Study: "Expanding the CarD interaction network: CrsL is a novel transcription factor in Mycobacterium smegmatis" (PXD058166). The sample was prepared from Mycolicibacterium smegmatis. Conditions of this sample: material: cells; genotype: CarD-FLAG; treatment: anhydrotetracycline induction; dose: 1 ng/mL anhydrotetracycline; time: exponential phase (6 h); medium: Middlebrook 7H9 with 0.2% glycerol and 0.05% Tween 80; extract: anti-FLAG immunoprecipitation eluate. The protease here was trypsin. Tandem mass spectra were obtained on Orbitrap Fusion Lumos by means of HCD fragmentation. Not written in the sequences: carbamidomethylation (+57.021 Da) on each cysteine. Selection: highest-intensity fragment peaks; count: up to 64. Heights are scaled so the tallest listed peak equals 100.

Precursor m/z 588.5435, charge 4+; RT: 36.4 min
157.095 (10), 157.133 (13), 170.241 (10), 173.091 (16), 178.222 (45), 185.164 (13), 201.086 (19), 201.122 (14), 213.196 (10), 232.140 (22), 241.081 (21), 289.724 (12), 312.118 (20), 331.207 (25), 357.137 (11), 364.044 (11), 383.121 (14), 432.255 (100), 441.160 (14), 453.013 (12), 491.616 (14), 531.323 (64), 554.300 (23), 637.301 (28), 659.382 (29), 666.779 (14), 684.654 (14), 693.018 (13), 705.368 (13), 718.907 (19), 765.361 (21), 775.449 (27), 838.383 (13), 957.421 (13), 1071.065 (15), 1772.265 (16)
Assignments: 232.140 y2 +GR | 331.207 y3 +V | 432.255 y4 +T | 531.323 y5 +V | 659.382 y6 +Q | 241.081 b2-H2O | 312.118 b3-H2O | 441.160 b4-H2O | 838.383 b14-NH3^2+ | 157.095 VG internal | 173.091 EA-CO internal | 201.086 EA internal | 201.122 VT internal
Best candidate: EEAEALYHSKYEELQVTVGR (confidence 90%)
Modifications: none | Error: +0.3 ppm | Explained intensity: 49% | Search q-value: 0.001 | Protein match: Keratin, type II cytoskeletal 2 epidermal (KRT2, P35908) | Residues: 365-384 | Taxon: Homo sapiens | Observed mass: 2350.145 Da | Residues whose order the peaks leave open: E1-L14, G19-R20